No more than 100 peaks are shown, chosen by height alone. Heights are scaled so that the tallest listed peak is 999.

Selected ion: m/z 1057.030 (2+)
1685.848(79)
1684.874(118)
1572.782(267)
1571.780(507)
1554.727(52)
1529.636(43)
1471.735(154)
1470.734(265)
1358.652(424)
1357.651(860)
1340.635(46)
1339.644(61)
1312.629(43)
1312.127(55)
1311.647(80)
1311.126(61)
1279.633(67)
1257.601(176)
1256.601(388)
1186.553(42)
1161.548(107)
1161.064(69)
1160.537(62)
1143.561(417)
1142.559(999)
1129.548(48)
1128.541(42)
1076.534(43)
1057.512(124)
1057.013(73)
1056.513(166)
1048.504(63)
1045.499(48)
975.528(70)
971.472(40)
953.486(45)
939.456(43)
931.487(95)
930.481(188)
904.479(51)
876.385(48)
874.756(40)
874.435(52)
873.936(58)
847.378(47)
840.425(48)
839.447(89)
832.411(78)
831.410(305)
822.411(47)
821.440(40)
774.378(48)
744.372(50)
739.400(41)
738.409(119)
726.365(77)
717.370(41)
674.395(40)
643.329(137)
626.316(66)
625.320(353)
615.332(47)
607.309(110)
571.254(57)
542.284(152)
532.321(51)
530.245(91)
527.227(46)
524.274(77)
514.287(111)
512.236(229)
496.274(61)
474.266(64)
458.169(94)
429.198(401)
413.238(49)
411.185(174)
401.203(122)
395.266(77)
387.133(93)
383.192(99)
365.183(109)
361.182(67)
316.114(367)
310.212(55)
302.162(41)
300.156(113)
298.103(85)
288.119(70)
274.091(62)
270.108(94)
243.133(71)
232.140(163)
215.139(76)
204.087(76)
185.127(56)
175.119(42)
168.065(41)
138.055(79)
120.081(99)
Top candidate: EGEIITITNPDVGGGWLEGR - very high
Mods: none; Theoretical neutral mass: 2112.0487 Da; Source protein: Sorting nexin-9 (SNX9, Q9Y5X1); Observed mass: 2112.045 Da
Marked peaks:
1142.56	y11
1357.65	y13
1571.78	y15
1358.65	y13 isotope
1143.56	y11 isotope
429.20	b4
1256.60	y12
316.11	b3
625.32	b6-H2O
831.41	y8
1572.78	y15 isotope
1470.73	y14
930.48	y9
1257.60	y12 isotope
411.19	b4-H2O
232.14	y2
1471.74	y14 isotope
542.28	b5
643.33	b6
401.20	a4
738.41	b7-H2O
1684.87	y16
300.16	internal-GEI
514.29	a5
931.49	y9 isotope
839.45	b8-H2O
298.10	b3-H2O
832.41	y8 isotope
524.27	b5-H2O
215.14	internal-IT
243.13	internal-EI
288.12	a3
361.18	y3
474.27	y4
1339.64	y13-H2O
413.24	internal-GEII
1045.50	y10
615.33	a6
953.49	b9-H2O
175.12	y1
717.37	y6

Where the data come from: Sample: Homo sapiens. Fragmentation | HCD.